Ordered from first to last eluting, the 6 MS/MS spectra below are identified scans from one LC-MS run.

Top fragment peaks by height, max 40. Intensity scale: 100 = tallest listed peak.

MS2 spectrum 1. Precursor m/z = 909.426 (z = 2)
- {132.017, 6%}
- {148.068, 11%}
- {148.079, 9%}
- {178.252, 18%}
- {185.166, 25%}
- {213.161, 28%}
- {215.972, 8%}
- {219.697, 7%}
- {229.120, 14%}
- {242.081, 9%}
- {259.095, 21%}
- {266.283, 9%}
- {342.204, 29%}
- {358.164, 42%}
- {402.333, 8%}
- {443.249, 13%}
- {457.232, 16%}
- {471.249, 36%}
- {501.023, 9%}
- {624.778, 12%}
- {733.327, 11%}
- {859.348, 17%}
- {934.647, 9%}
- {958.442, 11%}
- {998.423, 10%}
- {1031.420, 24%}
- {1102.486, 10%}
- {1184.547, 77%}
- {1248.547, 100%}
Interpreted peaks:
| m/z | ion |
|---|---|
| 1248.547 | y(12) |
| 624.778 | y(12)++ |
| 213.161 | b(2) |
| 342.204 | b(3) |
| 471.249 | b(4) |
| 1184.547 | y(12)-CH4SO |
| 185.166 | a(2) |
| 443.249 | a(4) |
| 229.120 | internal VE |
| 259.095 | internal EE |
| 358.164 | internal VEE |
| 457.232 | internal VEEV |
Candidate: IVEEVPAEAM[Oxidation]EVDGDAK - highly likely, 90%

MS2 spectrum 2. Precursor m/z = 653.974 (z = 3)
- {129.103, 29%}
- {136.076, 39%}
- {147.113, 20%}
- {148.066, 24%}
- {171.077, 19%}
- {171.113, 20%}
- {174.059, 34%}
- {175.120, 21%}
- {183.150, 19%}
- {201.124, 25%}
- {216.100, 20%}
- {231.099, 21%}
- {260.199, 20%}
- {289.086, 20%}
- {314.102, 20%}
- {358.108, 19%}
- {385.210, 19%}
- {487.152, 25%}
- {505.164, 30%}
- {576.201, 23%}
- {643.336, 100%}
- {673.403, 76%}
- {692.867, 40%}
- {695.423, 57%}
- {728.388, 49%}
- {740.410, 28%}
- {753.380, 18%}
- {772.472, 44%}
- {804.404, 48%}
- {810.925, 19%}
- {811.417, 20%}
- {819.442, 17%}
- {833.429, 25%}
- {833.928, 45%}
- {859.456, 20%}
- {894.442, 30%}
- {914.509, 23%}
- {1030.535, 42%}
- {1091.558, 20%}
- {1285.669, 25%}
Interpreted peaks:
| m/z | ion |
|---|---|
| 175.120 | y(1) |
| 673.403 | y(7) |
| 772.472 | y(8) |
| 1285.669 | y(13) |
| 643.336 | y(13)++ |
| 692.867 | y(14)++ |
| 728.388 | y(15)++ |
| 174.059 | b(1) |
| 289.086 | b(2) |
| 505.164 | b(4) |
| 576.201 | b(5) |
| 358.108 | b(3)-H2O |
| 487.152 | b(4)-H2O |
| 171.113 | internal AV |
Candidate: [Acetyl]-MDSEAVSSDSHVAAAIATR - highly likely, 90%

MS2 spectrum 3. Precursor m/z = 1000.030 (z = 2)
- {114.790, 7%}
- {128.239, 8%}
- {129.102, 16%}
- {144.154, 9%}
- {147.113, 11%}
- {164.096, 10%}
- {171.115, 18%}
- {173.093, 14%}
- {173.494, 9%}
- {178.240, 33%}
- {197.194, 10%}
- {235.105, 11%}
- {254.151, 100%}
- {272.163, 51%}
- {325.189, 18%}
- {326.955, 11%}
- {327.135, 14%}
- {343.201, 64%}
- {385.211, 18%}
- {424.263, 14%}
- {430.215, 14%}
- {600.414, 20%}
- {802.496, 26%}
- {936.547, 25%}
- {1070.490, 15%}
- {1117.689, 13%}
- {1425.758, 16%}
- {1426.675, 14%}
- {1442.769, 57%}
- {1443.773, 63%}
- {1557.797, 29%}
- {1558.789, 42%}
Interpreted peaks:
| m/z | ion |
|---|---|
| 147.113 | y(1) |
| 600.414 | y(5) |
| 802.496 | y(7) |
| 1442.769 | y(13) |
| 1557.797 | y(14) |
| 173.093 | b(2) |
| 272.163 | b(3) |
| 343.201 | b(4) |
| 129.102 | y(1)-H2O |
| 1425.758 | y(13)-NH3 |
| 254.151 | b(3)-H2O |
| 325.189 | b(4)-H2O |
| 424.263 | b(5)-H2O |
| 171.115 | internal VA |
| 385.211 | internal VAVD |
| 430.215 | internal IAMN |
| 1443.773 | y(13) isotope |
| 1558.789 | y(14) isotope |
Candidate: ATVAVDPNDNSIAMNIIIK - highly likely, 90%

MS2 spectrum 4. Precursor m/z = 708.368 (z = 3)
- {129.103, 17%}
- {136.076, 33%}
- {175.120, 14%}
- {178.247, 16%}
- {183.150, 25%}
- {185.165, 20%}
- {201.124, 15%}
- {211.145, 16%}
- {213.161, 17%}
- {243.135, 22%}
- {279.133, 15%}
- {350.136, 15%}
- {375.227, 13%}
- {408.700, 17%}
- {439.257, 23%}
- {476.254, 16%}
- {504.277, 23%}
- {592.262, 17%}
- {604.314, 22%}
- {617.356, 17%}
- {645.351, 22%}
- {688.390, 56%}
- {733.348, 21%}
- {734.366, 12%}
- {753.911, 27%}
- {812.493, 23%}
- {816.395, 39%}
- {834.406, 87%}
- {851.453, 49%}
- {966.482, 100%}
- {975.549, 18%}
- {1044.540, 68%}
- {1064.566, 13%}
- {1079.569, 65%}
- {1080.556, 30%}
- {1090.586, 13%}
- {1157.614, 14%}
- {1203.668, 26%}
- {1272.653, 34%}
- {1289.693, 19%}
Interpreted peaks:
| m/z | ion |
|---|---|
| 375.227 | y(3) |
| 617.356 | y(5) |
| 688.390 | y(6) |
| 851.453 | y(7) |
| 966.482 | y(8) |
| 1079.569 | y(9) |
| 1289.693 | y(11) |
| 645.351 | y(11)++ |
| 476.254 | b(4) |
| 604.314 | b(5) |
| 733.348 | b(6) |
| 834.406 | b(7) |
| 1044.540 | b(9) |
| 1157.614 | b(10) |
| 1272.653 | b(11) |
| 129.103 | y(1)-H2O |
| 816.395 | b(7)-H2O |
| 408.700 | b(7)-H2O++ |
| 183.150 | internal PL-CO |
| 211.145 | internal PL |
| 243.135 | internal LE |
| 350.136 | internal DYA |
| 439.257 | internal PLLD |
| 136.076 | immonium Y |
Candidate: KEFAQETPLLDYALEVEK - almost certain, 99%

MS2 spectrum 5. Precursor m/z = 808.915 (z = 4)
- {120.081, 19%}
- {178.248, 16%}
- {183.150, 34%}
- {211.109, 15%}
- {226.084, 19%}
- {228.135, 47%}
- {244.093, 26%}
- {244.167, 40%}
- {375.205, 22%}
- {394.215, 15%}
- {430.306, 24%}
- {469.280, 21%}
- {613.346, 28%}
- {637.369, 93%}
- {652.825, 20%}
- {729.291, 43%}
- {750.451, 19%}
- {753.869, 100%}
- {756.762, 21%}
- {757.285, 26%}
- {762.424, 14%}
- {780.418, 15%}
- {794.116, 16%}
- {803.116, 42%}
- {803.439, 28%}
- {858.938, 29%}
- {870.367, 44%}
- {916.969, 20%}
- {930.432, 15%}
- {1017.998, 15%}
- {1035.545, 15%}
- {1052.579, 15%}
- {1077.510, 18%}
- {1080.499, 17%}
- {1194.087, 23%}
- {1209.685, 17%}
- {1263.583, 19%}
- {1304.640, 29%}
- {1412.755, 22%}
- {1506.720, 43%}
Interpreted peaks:
| m/z | ion |
|---|---|
| 244.167 | y(2) |
| 469.280 | y(4) |
| 637.369 | y(6) |
| 750.451 | y(7) |
| 1506.720 | y(13) |
| 753.869 | y(13)++ |
| 858.938 | y(15)++ |
| 228.135 | b(2) |
| 375.205 | b(3) |
| 1304.640 | b(11) |
| 652.825 | b(11)++ |
| 211.109 | b(2)-NH3 |
| 757.285 | internal PDYDEH |
| 120.081 | immonium F |
Candidate: INFVEDEITKDLVPIPDYDEHIPAPQPK - highly likely, 90%

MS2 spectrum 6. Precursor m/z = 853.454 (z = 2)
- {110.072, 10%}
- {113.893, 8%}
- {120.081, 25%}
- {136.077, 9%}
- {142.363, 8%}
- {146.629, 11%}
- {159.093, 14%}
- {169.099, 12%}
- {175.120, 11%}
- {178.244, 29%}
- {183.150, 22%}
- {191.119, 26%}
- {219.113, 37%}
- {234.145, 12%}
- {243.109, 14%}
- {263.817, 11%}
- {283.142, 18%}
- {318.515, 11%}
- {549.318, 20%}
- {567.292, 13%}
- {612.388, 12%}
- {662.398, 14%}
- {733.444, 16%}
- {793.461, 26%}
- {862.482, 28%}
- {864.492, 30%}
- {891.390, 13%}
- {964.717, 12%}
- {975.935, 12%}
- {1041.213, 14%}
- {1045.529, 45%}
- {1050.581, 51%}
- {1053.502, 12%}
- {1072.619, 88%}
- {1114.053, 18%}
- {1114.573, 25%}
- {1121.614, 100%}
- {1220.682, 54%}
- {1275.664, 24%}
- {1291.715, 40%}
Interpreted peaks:
| m/z | ion |
|---|---|
| 175.120 | y(1) |
| 793.461 | y(7) |
| 864.492 | y(8) |
| 1050.581 | y(9) |
| 1121.614 | y(10) |
| 1220.682 | y(11) |
| 1291.715 | y(12) |
| 567.292 | b(7)-H2O |
| 243.109 | internal GAN |
| 120.081 | immonium F |
| 159.093 | immonium W |
Candidate: AGANTAVAWATLLSFGR - highly likely, 90%

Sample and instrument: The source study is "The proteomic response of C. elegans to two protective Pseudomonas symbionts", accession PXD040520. The sample was taken from Caenorhabditis elegans. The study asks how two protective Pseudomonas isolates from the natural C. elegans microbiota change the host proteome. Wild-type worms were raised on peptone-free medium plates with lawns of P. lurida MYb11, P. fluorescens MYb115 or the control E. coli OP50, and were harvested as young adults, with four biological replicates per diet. The sample: material: whole body; genotype: wild type; treatment: Pseudomonas lurida MYb11; time: 12 h post L4 (young adult); medium: peptone-free medium plates. Digested with trypsin. Instrument = Orbitrap Fusion Lumos; fragmentation = HCD.